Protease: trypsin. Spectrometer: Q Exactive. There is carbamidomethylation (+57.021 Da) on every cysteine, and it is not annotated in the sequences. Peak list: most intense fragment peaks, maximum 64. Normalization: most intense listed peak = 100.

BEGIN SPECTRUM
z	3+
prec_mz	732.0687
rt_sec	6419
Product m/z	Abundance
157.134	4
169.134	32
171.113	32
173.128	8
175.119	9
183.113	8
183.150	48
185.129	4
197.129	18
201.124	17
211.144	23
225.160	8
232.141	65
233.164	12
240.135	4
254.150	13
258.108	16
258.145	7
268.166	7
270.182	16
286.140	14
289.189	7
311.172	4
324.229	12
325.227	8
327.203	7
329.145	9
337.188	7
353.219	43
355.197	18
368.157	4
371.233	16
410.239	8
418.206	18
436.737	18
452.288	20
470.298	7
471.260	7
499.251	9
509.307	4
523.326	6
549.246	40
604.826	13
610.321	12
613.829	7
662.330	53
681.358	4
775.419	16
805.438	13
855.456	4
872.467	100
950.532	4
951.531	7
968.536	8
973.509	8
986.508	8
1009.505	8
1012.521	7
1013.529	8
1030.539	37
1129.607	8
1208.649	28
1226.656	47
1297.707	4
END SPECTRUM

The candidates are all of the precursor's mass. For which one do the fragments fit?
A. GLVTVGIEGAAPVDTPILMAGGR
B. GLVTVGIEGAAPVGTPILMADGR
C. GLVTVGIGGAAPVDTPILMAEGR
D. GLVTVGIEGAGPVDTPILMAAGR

B, i.e. GLVTVGIEGAAPVGTPILMADGR.

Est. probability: 0.99
Fragment ions:
m/z 169.134: int(PV-CO)
m/z 171.113: b2
m/z 173.128: int(VT-CO)
m/z 175.119: y1
m/z 183.113: int(VT-H2O)
m/z 183.150: int(PI-CO)
m/z 197.129: int(PV)
m/z 201.124: int(VT)
m/z 211.144: int(PI)
m/z 232.141: y2
m/z 240.135: int(AAP)
m/z 254.150: int(PVG)
m/z 258.108: int(EGA)
m/z 258.145: int(TVG)
m/z 268.166: int(APV)
m/z 270.182: b3
m/z 324.229: int(PIL)
m/z 329.145: int(EGAA)
m/z 353.219: b4-H2O
m/z 355.197: int(PVGT)
m/z 371.233: b4
m/z 418.206: y4
m/z 436.737: y8 2+
m/z 452.288: b5-H2O
m/z 470.298: b5
m/z 509.307: b6-H2O
m/z 549.246: y5
m/z 604.826: y12-H2O 2+
m/z 613.829: y12 2+
m/z 662.330: y6
m/z 775.419: y7
m/z 872.467: y8
m/z 950.532: b11-H2O
m/z 968.536: b11
m/z 973.509: y9
m/z 1012.521: y10-H2O
m/z 1013.529: y10-H2O isotope
m/z 1030.539: y10
m/z 1129.607: y11
m/z 1208.649: y12-H2O
m/z 1226.656: y12
m/z 1297.707: y13